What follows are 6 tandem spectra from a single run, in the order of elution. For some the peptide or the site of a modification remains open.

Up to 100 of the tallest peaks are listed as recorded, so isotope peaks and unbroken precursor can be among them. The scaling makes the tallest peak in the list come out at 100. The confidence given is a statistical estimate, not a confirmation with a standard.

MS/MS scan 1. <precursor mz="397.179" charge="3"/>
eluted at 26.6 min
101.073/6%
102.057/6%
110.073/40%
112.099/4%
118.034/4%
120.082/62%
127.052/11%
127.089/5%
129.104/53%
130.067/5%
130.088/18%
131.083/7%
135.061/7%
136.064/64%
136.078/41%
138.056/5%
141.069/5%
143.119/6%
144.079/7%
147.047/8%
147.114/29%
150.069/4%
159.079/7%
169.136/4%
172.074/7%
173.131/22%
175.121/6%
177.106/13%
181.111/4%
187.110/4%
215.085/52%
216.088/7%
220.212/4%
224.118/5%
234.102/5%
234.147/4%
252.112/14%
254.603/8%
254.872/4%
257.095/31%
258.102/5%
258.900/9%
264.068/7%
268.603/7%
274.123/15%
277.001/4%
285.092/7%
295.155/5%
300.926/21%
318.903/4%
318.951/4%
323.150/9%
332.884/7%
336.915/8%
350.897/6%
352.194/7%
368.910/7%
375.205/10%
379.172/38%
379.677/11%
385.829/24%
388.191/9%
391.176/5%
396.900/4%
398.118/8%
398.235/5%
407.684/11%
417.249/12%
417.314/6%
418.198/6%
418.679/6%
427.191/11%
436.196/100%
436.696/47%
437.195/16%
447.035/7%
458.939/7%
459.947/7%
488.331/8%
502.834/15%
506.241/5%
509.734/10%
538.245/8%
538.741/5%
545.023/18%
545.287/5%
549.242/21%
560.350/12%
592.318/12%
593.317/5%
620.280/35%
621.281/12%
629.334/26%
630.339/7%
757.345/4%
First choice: NGFGGHAMD[Dehydrated]SSK (55%); else NGFGGHAMDS[Dehydrated]SK (30%)
Positional isomers that this scan does not fully resolve.
Protein's organism: Leuconostoc gelidum; Neutral mass: 1188.515 Da
Peak labels, assuming the first: 110.073: imm H, 120.082: imm F, 129.104: y1-18, 130.088: y1-17, 144.079: a2, 147.114: y1, 172.074: b2, 234.147: y2, 252.112: internal GGH, 323.150: internal GGHA, 379.172: y7^2, 379.677: y7^2 isotope, 391.176: prec-18^3, 407.684: y8^2, 418.198: y4, 427.191: y9-18^2, 436.196: y9^2, 436.696: y9^2 isotope, 437.195: y9^2 2nd isotope, 509.734: y10^2, 538.245: y11^2, 549.242: y5, 620.280: y6, 621.281: y6 isotope, 757.345: y7

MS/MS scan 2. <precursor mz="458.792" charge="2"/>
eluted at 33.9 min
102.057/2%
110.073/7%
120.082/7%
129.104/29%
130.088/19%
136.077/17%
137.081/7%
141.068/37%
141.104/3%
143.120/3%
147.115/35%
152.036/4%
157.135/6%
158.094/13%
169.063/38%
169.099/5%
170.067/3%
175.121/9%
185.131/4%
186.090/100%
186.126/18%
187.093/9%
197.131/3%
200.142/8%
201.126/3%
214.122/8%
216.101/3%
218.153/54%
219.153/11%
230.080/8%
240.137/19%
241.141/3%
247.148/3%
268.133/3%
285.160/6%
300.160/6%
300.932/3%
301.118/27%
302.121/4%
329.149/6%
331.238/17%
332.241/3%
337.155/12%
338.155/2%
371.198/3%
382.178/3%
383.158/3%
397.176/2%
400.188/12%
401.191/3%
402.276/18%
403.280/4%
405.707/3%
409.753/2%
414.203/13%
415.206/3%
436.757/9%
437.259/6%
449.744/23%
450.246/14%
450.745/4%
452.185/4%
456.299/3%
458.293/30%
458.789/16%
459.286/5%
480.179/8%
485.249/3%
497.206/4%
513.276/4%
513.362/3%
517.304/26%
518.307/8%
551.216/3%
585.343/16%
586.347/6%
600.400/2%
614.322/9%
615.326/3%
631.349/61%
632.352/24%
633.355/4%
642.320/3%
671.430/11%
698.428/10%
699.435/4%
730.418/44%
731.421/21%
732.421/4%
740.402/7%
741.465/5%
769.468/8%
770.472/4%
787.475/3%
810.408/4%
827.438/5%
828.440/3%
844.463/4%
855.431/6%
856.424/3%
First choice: RISVELAK as its M+1 isotope (90%)
Neutral mass: 915.569 Da (M+1 peak); Order taken from the database: R1-V4
Peak labels: 102.057: imm E, 129.104: y1-18, 130.088: y1-17, 147.115: y1, 200.142: y2-18, 201.126: y2-17, 218.153: y2, 219.153: y2 isotope, 331.238: y3, 332.241: y3 isotope, 456.299: b4, 458.293: prec^2, 585.343: b5, 586.347: b5 isotope, 698.428: b6, 699.435: b6 isotope, 741.465: y7-18, 769.468: b7, 770.472: b7 isotope

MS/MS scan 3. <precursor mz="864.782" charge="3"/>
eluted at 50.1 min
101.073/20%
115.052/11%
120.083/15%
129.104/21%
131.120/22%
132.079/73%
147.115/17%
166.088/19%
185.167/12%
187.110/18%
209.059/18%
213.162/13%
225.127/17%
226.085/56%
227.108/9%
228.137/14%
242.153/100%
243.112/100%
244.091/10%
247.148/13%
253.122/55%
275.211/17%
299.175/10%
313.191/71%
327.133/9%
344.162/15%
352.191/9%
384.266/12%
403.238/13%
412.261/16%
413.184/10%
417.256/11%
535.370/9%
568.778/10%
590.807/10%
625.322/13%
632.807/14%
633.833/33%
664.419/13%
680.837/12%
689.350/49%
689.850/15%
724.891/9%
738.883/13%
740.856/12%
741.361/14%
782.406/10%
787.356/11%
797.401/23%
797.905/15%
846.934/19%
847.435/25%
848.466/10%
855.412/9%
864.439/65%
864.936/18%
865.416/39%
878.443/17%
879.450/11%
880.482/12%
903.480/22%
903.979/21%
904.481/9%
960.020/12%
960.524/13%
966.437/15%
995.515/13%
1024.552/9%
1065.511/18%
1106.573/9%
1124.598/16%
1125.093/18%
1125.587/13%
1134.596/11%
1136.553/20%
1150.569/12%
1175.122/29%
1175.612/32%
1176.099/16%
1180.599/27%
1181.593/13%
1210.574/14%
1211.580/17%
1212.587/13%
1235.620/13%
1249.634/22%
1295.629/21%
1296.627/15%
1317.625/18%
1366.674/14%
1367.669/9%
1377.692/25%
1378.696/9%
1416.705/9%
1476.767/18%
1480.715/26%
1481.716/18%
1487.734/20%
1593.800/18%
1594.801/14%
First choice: NQTSNQLLVLNADGQDTDEFIKK as its M+1 isotope (99%)
Protein's organism: Leuconostoc gasicomitatum; Neutral mass: 2591.324 Da (M+1 peak); Order taken from the database: N1-Q2, S4-Q6, G14-Q15, T17-D18, F20-I21
Peak labels: 101.073: imm Q, 120.083: imm F, 129.104: y1-18, 147.115: y1, 226.085: b2-17, 243.112: b2, 275.211: y2, 299.175: internal LNA, 327.133: b3-17, 344.162: b3, 413.184: b4-18, 535.370: y4, 590.807: y10^2, 664.419: y5, 740.856: y13^2, 741.361: y13^2 isotope, 797.401: y14^2, 797.905: y14^2 isotope, 846.934: y15^2, 847.435: y15^2 isotope, 880.482: y7, 903.480: y16^2, 903.979: y16^2 isotope, 904.481: y16^2 2nd isotope, 960.020: y17^2, 960.524: y17^2 isotope, 995.515: y8, 1124.598: y20^2, 1125.093: y20^2 isotope, 1125.587: y20^2 2nd isotope, 1175.122: y21^2, 1180.599: y10, 1181.593: y10 isotope, 1295.629: y11, 1296.627: y11 isotope, 1366.674: y12, 1367.669: y12 isotope, 1480.715: y13, 1481.716: y13 isotope, 1593.800: y14, 1594.801: y14 isotope

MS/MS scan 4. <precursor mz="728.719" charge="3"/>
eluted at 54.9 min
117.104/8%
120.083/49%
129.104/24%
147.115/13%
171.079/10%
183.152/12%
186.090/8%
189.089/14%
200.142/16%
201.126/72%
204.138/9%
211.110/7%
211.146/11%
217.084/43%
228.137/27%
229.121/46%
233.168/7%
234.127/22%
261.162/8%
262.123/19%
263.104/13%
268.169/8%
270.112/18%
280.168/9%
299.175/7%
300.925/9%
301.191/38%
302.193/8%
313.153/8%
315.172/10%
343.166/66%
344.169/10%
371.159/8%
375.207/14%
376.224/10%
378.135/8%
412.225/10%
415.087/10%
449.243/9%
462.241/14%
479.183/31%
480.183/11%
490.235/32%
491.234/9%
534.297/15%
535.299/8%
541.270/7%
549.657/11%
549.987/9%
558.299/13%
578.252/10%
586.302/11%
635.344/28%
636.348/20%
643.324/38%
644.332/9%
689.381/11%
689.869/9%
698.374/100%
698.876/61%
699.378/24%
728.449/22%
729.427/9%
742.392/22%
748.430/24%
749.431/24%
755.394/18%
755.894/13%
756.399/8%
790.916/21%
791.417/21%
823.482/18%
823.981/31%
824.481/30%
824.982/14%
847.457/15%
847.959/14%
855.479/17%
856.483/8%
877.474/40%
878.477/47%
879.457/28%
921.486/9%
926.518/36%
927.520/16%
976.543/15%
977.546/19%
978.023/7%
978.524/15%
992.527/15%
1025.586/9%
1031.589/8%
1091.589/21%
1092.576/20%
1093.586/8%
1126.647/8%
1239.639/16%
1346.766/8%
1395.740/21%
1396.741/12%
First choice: DLNFIANPGDTVALVGHTGSGK as its M+1 isotope (99%)
Neutral mass: 2183.135 Da (M+1 peak); Order taken from the database: D1-L2, P8-T11, T18-S20
Peak labels: 120.083: imm F, 129.104: y1-18, 147.115: y1, 201.126: a2, 204.138: y2, 211.110: b2-18, 229.121: b2, 270.112: internal PGD, 299.175: internal IAN, 315.172: a3, 343.166: b3, 344.169: b3 isotope, 371.159: internal PGDT, 375.207: internal LNF, 449.243: y5, 462.241: a4, 490.235: b4, 491.234: b4 isotope, 541.270: internal PGDTVA, 586.302: y6, 643.324: y7, 644.332: y7 isotope, 698.374: y15^2, 698.876: y15^2 isotope, 699.378: y15^2 2nd isotope, 742.392: y8, 755.394: y16^2, 755.894: y16^2 isotope, 756.399: y16^2 2nd isotope, 790.916: y17^2, 791.417: y17^2 isotope, 847.457: y18^2, 847.959: y18^2 isotope, 855.479: y9, 856.483: y9 isotope, 926.518: y10, 927.520: y10 isotope, 978.023: y20^2, 978.524: y20^2 isotope, 1025.586: y11, 1395.740: y15, 1396.741: y15 isotope

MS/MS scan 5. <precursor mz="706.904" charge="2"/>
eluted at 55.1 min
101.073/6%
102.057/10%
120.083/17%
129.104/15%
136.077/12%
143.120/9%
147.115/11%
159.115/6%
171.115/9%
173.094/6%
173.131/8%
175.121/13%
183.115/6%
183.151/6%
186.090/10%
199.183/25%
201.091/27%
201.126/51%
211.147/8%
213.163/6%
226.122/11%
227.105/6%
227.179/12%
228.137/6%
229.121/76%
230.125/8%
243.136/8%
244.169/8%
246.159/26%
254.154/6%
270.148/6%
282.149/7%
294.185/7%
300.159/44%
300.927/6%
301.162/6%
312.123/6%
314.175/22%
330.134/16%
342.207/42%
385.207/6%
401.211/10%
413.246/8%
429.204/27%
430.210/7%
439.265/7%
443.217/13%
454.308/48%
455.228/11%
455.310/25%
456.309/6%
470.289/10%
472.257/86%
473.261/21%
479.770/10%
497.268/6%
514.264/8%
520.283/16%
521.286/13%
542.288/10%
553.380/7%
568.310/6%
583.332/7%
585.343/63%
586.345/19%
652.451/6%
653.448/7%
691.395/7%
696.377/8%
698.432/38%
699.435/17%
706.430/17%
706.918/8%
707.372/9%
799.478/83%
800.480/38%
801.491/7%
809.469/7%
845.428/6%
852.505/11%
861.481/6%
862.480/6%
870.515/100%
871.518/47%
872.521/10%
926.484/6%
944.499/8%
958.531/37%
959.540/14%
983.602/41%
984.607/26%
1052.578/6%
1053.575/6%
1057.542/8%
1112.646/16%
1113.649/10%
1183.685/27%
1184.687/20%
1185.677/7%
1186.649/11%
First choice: VEAELATLLPEAR as its M+1 isotope (99%)
Protein's organism: Leuconostoc gasicomitatum; Neutral mass: 1411.793 Da (M+1 peak); Order taken from the database: V1-E2, P10-E11
Peak labels: 102.057: imm E, 173.094: internal AT, 175.121: y1, 183.151: internal LP-28, 199.183: internal LL-28, 201.091: internal EA, 201.126: a2, 211.147: internal LP, 227.105: internal PE, 227.179: internal LL, 229.121: b2, 230.125: b2 isotope, 243.136: internal EL, 246.159: y2, 282.149: b3-18, 300.159: b3, 301.162: b3 isotope, 312.123: internal EAE-18, 314.175: internal AEL, 330.134: internal EAE, 401.211: a4, 429.204: b4, 430.210: b4 isotope, 443.217: internal EAEL, 455.228: y4-17, 472.257: y4, 473.261: y4 isotope, 542.288: b5, 585.343: y5, 586.345: y5 isotope, 698.432: y6, 699.435: y6 isotope, 799.478: y7, 800.480: y7 isotope, 801.491: y7 2nd isotope, 852.505: y8-18, 870.515: y8, 871.518: y8 isotope, 872.521: y8 2nd isotope, 983.602: y9, 984.607: y9 isotope, 1112.646: y10, 1113.649: y10 isotope, 1183.685: y11, 1184.687: y11 isotope

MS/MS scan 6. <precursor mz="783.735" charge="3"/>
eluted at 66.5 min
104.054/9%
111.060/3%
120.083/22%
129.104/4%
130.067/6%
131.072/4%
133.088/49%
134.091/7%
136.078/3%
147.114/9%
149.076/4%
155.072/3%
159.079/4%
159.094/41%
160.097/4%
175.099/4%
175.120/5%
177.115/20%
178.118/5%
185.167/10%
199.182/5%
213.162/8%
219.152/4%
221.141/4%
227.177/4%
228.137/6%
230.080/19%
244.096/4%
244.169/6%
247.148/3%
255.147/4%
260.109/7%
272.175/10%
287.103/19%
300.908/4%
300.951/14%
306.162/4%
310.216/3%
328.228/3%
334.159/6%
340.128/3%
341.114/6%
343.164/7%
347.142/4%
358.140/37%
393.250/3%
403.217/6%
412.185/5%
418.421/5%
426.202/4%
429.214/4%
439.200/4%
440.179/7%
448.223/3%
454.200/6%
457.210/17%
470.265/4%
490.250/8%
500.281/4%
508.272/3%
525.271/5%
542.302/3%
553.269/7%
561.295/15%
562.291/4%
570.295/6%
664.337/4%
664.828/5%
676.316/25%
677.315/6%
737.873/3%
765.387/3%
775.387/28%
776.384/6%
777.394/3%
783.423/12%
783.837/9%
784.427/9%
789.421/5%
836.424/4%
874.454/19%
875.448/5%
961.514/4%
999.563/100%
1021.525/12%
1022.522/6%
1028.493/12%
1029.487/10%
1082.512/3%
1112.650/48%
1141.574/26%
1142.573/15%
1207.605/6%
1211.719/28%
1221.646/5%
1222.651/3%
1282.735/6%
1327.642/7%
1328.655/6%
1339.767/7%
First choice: SAFSALHGADAIWFVVDASMPR as its M+1 isotope (99%)
Neutral mass: 2348.183 Da (M+1 peak); Order taken from the database: S1-A2, F3-A11
Peak labels: 104.054: imm M, 120.083: imm F, 159.079: b2, 159.094: imm W, 160.097: imm W isotope, 175.120: y1, 244.096: internal GAD, 255.147: y2-17, 272.175: y2, 403.217: y3, 429.214: y8-17^2, 490.250: y4, 561.295: y5, 562.291: b12-18^2, 664.337: b13^2, 676.316: y6, 677.315: y6 isotope, 737.873: b14^2, 775.387: y7, 776.384: y7 isotope, 777.394: y7 2nd isotope, 874.454: y8, 1021.525: y9, 1022.522: y9 isotope, 1028.493: b11, 1029.487: b11 isotope, 1141.574: b12, 1142.573: b12 isotope, 1207.605: y10, 1327.642: b13, 1328.655: b13 isotope

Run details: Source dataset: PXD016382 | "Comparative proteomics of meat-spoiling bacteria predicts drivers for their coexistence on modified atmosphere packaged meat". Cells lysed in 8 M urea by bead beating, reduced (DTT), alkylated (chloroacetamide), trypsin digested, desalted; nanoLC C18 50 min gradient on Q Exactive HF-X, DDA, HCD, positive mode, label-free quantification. enzyme=trypsin. Mass spectrometer: Q Exactive HF-X. Fragmentation method: HCD.